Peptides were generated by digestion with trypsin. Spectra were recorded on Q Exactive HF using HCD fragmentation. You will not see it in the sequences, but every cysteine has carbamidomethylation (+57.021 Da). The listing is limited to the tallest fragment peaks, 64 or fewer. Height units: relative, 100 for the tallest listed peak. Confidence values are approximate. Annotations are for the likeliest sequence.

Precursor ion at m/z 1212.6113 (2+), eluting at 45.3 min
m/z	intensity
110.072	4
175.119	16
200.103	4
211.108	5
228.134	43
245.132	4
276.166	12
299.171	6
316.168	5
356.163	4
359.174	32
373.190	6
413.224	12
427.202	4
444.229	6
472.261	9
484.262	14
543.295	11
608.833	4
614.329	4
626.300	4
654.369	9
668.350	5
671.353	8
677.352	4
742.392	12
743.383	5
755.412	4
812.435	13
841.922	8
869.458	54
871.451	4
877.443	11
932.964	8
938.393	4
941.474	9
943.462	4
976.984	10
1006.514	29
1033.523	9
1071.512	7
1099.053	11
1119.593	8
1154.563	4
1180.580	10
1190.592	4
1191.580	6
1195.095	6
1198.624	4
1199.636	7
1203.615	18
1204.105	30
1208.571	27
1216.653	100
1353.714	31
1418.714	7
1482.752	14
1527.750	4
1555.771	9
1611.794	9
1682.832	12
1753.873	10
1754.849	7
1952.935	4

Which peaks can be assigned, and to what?
110.072 → immonium H
175.119 → y1
200.103 → int(AQ)
211.108 → b2-NH3
228.134 → b2
245.132 → int(ML)
276.166 → y2
316.168 → int(MLA)
359.174 → b3
373.190 → int(QML)
413.224 → y3
444.229 → int(QMLA)
472.261 → b4
484.262 → y4
543.295 → b5
608.833 → y12^2
654.369 → y6
668.350 → y13-H2O^2
671.353 → b6
677.352 → y13^2
742.392 → b7
755.412 → y7
812.435 → y8
841.922 → y16^2
869.458 → y9
877.443 → y17^2
932.964 → y18-NH3^2
941.474 → y18^2
976.984 → y19^2
1006.514 → y10
1033.523 → y20^2
1071.512 → b10
1099.053 → y21^2
1119.593 → y11
1154.563 → y22-NH3^2
1180.580 → a11
1199.636 → y12-NH3
1203.615 → precursor-H2O^2
1204.105 → precursor-NH3^2
1208.571 → b11
1216.653 → y12
1353.714 → y13
1418.714 → b13
1482.752 → y14
1555.771 → b14
1611.794 → y15
1682.832 → y16
1753.873 → y17

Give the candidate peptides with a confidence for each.
VQMLAQAAEEHPLHGGTGIAHTR
Certainty: confident, 99%

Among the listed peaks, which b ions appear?
b2, b3, b4, b5, b6, b7, b10, b11, b13 and b14.